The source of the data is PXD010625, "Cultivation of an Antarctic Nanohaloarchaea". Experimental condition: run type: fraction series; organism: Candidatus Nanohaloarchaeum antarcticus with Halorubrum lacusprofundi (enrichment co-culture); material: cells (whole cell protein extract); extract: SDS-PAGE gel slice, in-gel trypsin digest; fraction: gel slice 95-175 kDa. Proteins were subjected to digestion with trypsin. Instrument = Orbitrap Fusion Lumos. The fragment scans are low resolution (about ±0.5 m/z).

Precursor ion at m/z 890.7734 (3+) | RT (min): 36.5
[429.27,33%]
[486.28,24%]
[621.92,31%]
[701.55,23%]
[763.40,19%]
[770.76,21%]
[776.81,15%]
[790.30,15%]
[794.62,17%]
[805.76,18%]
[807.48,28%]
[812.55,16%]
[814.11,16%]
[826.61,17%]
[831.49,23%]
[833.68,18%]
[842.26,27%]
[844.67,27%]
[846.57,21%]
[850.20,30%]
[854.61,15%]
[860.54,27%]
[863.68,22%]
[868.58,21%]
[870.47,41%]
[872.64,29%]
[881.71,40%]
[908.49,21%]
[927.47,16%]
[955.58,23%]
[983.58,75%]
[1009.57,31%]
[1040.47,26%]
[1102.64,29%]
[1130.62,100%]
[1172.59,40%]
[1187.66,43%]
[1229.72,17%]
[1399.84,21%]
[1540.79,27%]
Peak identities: none made
Potential peptides: unknown
Precursor neutral mass: 2669.298 Da